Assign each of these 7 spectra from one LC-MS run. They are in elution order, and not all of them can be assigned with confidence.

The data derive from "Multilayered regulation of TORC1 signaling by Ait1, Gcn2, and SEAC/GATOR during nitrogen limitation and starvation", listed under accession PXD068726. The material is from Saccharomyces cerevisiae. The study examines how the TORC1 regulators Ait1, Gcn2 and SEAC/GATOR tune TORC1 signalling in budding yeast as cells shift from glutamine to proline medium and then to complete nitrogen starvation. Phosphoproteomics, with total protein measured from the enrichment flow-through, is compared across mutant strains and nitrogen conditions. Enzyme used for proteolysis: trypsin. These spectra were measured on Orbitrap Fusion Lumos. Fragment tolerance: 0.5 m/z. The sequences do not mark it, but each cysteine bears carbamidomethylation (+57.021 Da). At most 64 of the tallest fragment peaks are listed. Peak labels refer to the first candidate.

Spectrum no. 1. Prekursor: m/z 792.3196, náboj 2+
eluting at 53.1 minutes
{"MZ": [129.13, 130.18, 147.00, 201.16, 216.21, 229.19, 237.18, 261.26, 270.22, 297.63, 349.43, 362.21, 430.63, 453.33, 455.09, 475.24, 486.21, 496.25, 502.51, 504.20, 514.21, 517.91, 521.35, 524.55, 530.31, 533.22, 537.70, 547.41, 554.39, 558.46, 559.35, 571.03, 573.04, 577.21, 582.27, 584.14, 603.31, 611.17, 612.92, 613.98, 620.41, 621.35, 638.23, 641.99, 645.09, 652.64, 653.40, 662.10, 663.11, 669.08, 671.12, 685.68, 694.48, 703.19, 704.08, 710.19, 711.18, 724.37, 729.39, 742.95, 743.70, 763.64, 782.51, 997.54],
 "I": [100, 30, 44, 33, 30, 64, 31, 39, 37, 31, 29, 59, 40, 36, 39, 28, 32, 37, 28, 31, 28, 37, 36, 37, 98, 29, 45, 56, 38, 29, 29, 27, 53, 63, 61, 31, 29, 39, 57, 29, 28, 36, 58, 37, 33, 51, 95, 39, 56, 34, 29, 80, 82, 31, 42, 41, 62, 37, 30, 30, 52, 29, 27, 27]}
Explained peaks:
- y1, 147.00
- y2, 261.26
- y3, 362.21
- y5, 530.31
- y9^2+, 571.03
- b2, 270.22
- b5, 611.17
- a1 or y1-H2O, 129.13
- precursor-H3PO4^2+, 743.70
Best hit: RLSSS[+79.9663]S[+79.9663]M[+15.9949]EPATNK, very low; or RLSS[+79.9663]SS[+79.9663]M[+15.9949]EPATNK, very low; or RLSS[+79.9663]S[+79.9663]SM[+15.9949]EPATNK, very low; or RLS[+79.9663]SSS[+79.9663]M[+15.9949]EPATNK, very low
The site of the modification is ambiguous.

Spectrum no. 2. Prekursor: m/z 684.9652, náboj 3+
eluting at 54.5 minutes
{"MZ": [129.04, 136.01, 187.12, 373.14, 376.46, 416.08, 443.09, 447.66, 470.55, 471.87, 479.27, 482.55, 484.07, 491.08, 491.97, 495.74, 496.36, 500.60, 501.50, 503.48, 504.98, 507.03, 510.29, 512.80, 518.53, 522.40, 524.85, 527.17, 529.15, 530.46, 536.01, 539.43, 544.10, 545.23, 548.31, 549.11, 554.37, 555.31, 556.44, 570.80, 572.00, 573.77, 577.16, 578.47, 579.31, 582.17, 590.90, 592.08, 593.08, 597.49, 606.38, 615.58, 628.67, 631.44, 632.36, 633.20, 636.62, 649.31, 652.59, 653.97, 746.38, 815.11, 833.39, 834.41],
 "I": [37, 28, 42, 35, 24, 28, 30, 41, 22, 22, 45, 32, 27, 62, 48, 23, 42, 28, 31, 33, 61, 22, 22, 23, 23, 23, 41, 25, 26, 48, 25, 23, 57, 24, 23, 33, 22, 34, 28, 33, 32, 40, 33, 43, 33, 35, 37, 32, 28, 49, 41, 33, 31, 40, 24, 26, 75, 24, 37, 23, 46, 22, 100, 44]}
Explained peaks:
- y3, 376.46
- y5, 544.10
- y6, 631.44
- y7, 746.38
- y8, 833.39
- y10^2+, 522.40
- b5, 527.17
- b11^2+, 554.37
- b5-NH3, 510.29
- precursor-H3PO4^3+, 652.59
- y5 M+1, 545.23
- y8 M+1, 834.41
Best hit: SSQHSSGTAS[+79.9663]PISDSPASNR, low; or SSQHSS[+79.9663]GTASPISDSPASNR, very low; or SSQHS[+79.9663]SGTASPISDSPASNR, very low; or S[+79.9663]SQHSSGTASPISDSPASNR, very low
The site of the modification is ambiguous.

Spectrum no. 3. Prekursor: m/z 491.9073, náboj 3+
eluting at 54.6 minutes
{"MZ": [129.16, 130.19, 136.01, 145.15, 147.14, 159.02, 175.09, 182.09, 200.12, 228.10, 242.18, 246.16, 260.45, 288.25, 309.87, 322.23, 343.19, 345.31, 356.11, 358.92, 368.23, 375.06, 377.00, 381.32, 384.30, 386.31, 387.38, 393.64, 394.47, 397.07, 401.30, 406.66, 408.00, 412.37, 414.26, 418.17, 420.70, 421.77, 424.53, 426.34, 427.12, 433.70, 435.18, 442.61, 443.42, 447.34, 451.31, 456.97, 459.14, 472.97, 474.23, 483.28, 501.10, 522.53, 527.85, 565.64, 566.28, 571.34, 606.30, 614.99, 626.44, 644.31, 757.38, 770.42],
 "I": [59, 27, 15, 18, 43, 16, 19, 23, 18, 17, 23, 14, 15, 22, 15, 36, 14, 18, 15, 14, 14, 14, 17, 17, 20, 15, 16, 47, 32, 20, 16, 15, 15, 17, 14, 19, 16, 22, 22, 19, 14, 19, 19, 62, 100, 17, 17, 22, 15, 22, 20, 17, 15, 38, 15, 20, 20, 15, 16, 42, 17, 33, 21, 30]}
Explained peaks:
- y1, 147.14
- y3, 345.31
- y9^2+, 527.85
- y10^2+, 571.34
- y11^2+, 614.99
- b2, 145.15
- b3, 246.16
- b7, 606.30
- y1-H2O, 129.16
- y4-H3PO4, 414.26
- y10-H3PO4^2+, 522.53
- b3-H2O, 228.10
Best hit: SGTSSSVSLRS[+79.9663]PTK, moderate; or SGTSSSVSLRSPT[+79.9663]K, very low
The site of the modification is ambiguous.

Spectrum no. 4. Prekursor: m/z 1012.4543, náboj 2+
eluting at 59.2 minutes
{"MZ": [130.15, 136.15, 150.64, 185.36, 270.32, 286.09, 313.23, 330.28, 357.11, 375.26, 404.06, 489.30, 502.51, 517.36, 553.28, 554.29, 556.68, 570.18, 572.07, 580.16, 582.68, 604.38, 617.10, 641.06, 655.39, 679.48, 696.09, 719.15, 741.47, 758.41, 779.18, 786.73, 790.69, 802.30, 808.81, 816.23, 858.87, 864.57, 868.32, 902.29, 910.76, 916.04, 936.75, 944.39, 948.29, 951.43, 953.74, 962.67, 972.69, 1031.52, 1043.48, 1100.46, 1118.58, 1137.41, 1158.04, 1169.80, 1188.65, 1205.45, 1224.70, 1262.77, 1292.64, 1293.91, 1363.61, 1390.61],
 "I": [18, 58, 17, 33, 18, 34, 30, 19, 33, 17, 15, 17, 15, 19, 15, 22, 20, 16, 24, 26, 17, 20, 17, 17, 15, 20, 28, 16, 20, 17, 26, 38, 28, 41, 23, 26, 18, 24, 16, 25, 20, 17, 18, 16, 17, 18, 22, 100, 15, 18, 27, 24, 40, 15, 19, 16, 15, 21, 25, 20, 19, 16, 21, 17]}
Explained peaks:
- y4, 517.36
- y5, 604.38
- y9, 962.67
- y13, 1390.61
- y13^2+, 696.09
- b4, 375.26
- y2-H2O, 270.32
- y9-H2O, 944.39
- y10-H3PO4, 1031.52
- y11-H3PO4, 1118.58
- y12-H3PO4, 1205.45
- y13-H3PO4, 1292.64
- y14-H3PO4, 1363.61
- b3-H2O, 286.09
- b4-H2O, 357.11
Best hit: TTTASTASSSS[+79.9663]PSSSSQTIR, moderate

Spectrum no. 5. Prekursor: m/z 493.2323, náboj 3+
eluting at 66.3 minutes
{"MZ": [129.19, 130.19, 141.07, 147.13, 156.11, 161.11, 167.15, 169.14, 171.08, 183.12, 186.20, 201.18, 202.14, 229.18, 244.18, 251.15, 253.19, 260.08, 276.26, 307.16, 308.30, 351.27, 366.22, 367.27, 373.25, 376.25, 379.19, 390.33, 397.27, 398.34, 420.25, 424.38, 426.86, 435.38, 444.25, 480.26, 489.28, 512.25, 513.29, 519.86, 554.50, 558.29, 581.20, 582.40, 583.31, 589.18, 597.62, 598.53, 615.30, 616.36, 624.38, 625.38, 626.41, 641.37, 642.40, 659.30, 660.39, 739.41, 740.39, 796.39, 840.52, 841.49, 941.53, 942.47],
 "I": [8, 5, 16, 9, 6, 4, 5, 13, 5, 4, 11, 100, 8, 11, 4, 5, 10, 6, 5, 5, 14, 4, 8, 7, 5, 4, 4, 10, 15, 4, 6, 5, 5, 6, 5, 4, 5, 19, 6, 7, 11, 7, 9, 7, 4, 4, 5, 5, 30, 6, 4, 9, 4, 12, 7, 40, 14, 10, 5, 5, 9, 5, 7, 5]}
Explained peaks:
- y1, 147.13
- y3, 397.27
- y4, 512.25
- y5, 625.38
- y6, 739.41
- y7, 840.52
- y8, 941.53
- y9^2+, 519.86
- b2, 186.20
- y10-H3PO4^2+, 554.50
- b2-NH3, 169.14
- b7-H3PO4, 641.37
- y3 M+1, 398.34
- y4 M+1, 513.29
- y5 M+1, 626.41
- y6 M+1, 740.39
- y7 M+1, 841.49
- y8 M+1, 942.47
Best hit: ANSS[+79.9663]PTTNIDHLK, high; or ANS[+79.9663]SPTTNIDHLK, very low
The site of the modification is ambiguous.

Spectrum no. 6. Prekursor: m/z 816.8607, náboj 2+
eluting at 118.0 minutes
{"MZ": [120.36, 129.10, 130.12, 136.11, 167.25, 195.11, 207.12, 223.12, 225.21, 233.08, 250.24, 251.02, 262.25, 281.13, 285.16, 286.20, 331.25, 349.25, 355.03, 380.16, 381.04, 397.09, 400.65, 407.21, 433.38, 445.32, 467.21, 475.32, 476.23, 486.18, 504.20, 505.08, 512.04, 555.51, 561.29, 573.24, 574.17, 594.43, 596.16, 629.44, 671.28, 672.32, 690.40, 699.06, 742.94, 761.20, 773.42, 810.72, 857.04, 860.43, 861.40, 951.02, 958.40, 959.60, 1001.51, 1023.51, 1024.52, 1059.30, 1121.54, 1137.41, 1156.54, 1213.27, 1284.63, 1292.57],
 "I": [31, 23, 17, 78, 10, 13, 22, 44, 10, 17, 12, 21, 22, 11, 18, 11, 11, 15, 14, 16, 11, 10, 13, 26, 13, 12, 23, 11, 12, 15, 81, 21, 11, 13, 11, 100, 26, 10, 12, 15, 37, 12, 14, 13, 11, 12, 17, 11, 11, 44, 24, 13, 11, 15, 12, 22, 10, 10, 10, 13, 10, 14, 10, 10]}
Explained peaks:
- y3, 407.21
- y5, 671.28
- y8, 958.40
- y9, 1121.54
- y9^2+, 561.29
- b2, 251.02
- b4, 512.04
- b9, 1059.30
- y1-H2O, 129.10
- y4-H3PO4, 476.23
- y5-H3PO4, 573.24
- y7-H3PO4, 773.42
- y8-H3PO4, 860.43
- y9-H3PO4, 1023.51
- y10-H3PO4, 1137.41
- y11-H3PO4, 1284.63
- b2-H2O, 233.08
- b3-H2O, 380.16
- a2, 223.12
- Imm-F, 120.36
- y5 M+1, 672.32
- y8-H3PO4 M+1, 861.40
- y9-H3PO4 M+1, 1024.52
Best hit: YSFNYSSLPS[+79.9663]PYK, very high

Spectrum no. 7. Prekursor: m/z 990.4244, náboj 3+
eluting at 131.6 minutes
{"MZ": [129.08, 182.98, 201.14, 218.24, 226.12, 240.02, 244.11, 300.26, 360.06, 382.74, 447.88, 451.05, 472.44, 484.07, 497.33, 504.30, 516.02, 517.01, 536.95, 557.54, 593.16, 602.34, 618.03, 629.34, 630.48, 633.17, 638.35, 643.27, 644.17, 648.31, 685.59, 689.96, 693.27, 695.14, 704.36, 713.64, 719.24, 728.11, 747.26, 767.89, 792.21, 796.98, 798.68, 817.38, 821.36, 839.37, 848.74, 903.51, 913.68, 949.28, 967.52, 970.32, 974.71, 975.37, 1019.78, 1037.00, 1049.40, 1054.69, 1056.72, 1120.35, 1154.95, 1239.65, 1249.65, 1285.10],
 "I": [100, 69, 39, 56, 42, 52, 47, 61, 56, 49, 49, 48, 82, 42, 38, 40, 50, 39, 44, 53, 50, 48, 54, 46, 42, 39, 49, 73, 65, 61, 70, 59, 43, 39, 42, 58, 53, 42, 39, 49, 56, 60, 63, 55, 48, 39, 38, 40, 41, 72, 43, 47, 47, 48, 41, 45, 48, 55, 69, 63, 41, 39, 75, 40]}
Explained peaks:
- y2, 218.24
- y6, 648.31
- y10, 1120.35
- y11, 1249.65
- b2, 226.12
- b7, 747.26
- b9, 949.28
Best hit: KPSSAFESDCS[+79.9663]DTEVETELEMVAEKA, low; or KPSSAFESDCSDT[+79.9663]EVETELEMVAEKA, very low; or KPSSAFES[+79.9663]DCSDTEVETELEMVAEKA, very low
The site of the modification is ambiguous.